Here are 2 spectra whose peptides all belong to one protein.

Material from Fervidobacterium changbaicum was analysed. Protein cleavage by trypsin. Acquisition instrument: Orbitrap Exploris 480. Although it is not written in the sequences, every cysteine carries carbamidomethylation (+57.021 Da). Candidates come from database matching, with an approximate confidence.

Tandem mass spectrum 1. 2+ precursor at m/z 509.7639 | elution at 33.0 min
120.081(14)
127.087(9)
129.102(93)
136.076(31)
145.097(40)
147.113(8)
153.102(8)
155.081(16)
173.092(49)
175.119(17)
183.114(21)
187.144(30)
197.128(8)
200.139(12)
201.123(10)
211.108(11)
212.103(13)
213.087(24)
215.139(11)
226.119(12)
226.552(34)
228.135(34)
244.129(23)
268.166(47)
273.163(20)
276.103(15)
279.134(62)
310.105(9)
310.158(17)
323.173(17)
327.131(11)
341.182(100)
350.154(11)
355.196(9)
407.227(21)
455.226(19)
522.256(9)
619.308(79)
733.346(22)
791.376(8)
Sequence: ATLNPDKPY
Probability correct: 99%
Identified fragments: {"PDK internal": 341.18, "y5": 619.31, "y2": 279.13, "b2": 173.09, "b3-H2O": 268.17, "a2": 145.10, "immonium Y": 136.08, "y6": 733.35, "y3": 407.23, "NPDK internal": 455.23, "y5²⁺": 310.16, "b2-H2O": 155.08, "NPD internal": 327.13, "y4": 522.26}

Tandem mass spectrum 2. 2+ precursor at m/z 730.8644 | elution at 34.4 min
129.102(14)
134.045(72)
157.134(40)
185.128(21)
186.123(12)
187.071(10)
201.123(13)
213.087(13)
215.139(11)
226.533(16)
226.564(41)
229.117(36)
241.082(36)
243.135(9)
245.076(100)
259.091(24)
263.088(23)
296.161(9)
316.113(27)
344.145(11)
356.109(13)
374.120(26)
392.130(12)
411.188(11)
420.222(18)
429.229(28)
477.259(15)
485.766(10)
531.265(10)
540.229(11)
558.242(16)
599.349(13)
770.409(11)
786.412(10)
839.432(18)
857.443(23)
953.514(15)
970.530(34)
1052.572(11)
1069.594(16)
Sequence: ALGKQTGNSLVEED
Probability correct: 99%
Identified fragments: {"y2-H2O": 245.08, "y1": 134.05, "a2": 157.13, "EE-H2O internal": 241.08, "VE internal": 229.12, "b10": 970.53, "b9²⁺": 429.23, "y3-H2O": 374.12, "EE internal": 259.09, "b9": 857.44, "y2": 263.09, "b2": 185.13, "b9-H2O²⁺": 420.22, "b9-H2O": 839.43, "b11": 1069.59, "b10-NH3²⁺": 477.26, "b10-NH3": 953.51, "SL internal": 201.12, "b6": 599.35, "GK internal": 186.12, "y3": 392.13, "b11-NH3": 1052.57, "b8": 770.41, "b10²⁺": 485.77}

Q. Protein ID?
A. Phosphoglycerate kinase (pgk, A0ABX5QUW8).

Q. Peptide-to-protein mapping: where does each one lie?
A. ATLNPDKPY (181-189), ALGKQTGNSLVEED (228-241).

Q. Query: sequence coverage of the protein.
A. 23 out of 399 residues (6%).